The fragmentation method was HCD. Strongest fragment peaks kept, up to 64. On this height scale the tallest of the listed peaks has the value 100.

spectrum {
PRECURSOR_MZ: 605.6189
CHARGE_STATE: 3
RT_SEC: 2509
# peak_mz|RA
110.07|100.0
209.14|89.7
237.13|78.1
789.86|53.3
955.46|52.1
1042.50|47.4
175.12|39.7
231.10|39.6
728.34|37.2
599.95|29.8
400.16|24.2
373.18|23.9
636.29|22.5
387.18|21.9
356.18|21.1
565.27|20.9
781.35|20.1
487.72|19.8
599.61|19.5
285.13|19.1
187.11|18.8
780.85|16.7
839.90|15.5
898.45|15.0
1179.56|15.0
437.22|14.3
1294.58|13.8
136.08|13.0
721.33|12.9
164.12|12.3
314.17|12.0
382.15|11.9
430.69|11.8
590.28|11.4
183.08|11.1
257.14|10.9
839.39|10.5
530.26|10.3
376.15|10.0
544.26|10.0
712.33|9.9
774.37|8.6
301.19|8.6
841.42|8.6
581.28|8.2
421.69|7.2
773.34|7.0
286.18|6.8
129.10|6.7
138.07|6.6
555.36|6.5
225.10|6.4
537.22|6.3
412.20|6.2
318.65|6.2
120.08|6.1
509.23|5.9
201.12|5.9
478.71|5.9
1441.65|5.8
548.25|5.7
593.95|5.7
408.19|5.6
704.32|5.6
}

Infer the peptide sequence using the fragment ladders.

Taking the precursor at m/z 605.6189 with its charge of 3+, we get a neutral mass of 1813.835 Da.

Take water plus a proton (19.018) as the start and read the y series from the C-terminus:
y1 175.12: +156.10 = R
y3 437.22: +262.10 = tentatively D + F, or M + M, order unknown
y4 565.27: +128.05 = Q
y5 728.34: +163.07 = Y
y6 841.42: +113.08 = L/I
y7 898.45: +57.03 = G
y8 955.46: +57.01 = G
y9 1042.50: +87.04 = S
y10 1179.56: +137.06 = H
y11 1294.58: +115.02 = D
y12 1441.65: +147.07 = F
The gap from the last y ion to the whole peptide (MH+) is 373.19, which corresponds to an unresolved gap

Reading the b ions from the N-terminus, with a proton (1.007) as the start:
b2 237.13: +236.12 = tentatively H + V, order unknown
b? 636.29: +399.16 = an unresolved gap
b? 773.34: +137.05 = H

The complement of y 1441.65 lies 137.07 from b 237.13: H

Putting the steps together: (236.12 Da)HFDHSGGLYQ(262.10 Da)R. This is not a full sequence. L stands for leucine or isoleucine, which have the same mass.

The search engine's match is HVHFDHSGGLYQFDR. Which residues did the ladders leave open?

HV weighs 236.127, for the gap of 236.12.
FD weighs 262.095, for the gap of 262.10.
Peptide mass: 1813.828 Da (calculated).

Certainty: 99%
Labelled peaks:
ion	m/z
Imm-H	110.07
a2	209.14
b2	237.13
y13^2+	789.86
y8	955.46
y9	1042.50
y1	175.12
y5	728.34
parent-H2O^3+ iso1	599.95
internal HFD	400.16
b5	636.29
b6^2+	387.18
b3-H2O	356.18
y4	565.27
y13-NH3^2+	781.35
b9^2+	487.72
parent-H2O^3+	599.61
internal HF	285.13
y13-H2O^2+	780.85
y14^2+ iso1	839.90
y7	898.45
y10	1179.56
y3	437.22
y11	1294.58
Imm-Y	136.08
y12^2+	721.33
b7^2+	430.69
y10^2+	590.28
internal HF-CO	257.14
y14^2+	839.39
b10^2+	544.26
y12-H2O^2+	712.33
y6	841.42
y10-H2O^2+	581.28
b7-H2O^2+	421.69
b6	773.34
internal HS	225.10
internal HFDH	537.22
b5^2+	318.65
Imm-F	120.08
b9-H2O^2+	478.71
y12	1441.65
y4-NH3	548.25